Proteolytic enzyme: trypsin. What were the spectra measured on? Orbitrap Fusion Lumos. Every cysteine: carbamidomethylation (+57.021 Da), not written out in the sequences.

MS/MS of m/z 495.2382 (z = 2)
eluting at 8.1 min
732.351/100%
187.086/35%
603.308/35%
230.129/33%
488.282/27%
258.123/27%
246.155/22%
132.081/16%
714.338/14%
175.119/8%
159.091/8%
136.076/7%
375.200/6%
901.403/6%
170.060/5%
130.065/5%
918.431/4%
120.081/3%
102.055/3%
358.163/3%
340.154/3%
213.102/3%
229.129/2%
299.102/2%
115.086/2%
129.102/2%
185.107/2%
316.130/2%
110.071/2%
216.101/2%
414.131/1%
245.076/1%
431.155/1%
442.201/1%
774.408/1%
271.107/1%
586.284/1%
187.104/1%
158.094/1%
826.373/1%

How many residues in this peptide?
It has 8 residues.

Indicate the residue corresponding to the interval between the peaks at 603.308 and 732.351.
Subtraction gives 129.043, which matches the residue mass of glutamate (E) (129.043).

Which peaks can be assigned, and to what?
  175.119 y1
  246.155 y2
  375.200 y3
  488.282 y4
  603.308 y5
  732.351 y6
  918.431 y7
  258.123 b2
  158.094 y1-NH3
  229.129 y2-NH3
  586.284 y5-NH3
  714.338 y6-H2O
  358.163 y6-NH3^2
  901.403 y7-NH3
  230.129 a2
  245.076 internal ED
  316.130 internal WE
  431.155 internal WED
  102.055 Imm-E
  159.091 Imm-W

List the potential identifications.
AWEDLEAR
Confidence: confident

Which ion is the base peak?
The peak at m/z 732.351 is the ion y6, which here means the last 6 residues (EDLEAR), charge 1+.